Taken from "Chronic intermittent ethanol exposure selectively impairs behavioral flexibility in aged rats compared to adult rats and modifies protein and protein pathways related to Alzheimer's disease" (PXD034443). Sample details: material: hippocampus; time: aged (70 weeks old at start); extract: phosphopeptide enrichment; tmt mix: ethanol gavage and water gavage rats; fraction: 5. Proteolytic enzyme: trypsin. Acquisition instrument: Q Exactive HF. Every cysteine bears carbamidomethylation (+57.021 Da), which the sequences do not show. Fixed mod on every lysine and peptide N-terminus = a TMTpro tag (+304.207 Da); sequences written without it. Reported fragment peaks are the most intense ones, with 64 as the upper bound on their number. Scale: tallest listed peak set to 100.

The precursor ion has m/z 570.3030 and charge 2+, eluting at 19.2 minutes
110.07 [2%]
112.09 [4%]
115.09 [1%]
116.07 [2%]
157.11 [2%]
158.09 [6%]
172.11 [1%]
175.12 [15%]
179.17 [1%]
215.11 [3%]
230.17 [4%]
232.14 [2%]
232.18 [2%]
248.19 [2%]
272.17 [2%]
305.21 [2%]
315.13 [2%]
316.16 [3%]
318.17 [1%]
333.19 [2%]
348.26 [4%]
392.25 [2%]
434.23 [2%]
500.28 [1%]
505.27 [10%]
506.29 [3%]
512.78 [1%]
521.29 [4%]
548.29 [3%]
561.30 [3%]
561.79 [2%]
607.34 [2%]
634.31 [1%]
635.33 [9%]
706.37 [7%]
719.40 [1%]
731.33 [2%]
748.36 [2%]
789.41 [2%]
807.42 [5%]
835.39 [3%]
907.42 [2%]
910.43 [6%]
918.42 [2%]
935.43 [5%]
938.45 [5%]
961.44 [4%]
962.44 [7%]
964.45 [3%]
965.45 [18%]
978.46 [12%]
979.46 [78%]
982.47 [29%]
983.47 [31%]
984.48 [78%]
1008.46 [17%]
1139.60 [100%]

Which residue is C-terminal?
Arginine (R)

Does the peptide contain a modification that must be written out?
Modifications to report: none.

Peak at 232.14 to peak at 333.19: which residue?
Gap of 101.05 observed, consistent with residue mass 101.05 for threonine (T).

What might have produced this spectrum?
1. SNEATTGR 0.99

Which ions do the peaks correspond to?
112.09 (Imm-R-NH3), 157.11 (y1-H2O), 158.09 (y1-NH3), 175.12 (y1), 215.11 (y2-NH3), 232.14 (y2), 305.21 (whole tag), 316.16 (y3-NH3), 333.19 (y3), 392.25 (b1), 434.23 (y4), 505.27 (y5), 506.29 (b2), 561.30 (p-H2O 2+), 561.79 (p-NH3 2+), 607.34 (a3), 634.31 (y6), 635.33 (b3), 706.37 (b4), 731.33 (y7-NH3), 748.36 (y7), 789.41 (b5-H2O), 807.42 (b5), 1139.60 (p)

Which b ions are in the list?
b1, b2, b3, b4 and b5.

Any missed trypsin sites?
There are none.

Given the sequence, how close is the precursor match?
The calculated m/z equals 570.3024; accordingly, the error equals +1.0 ppm.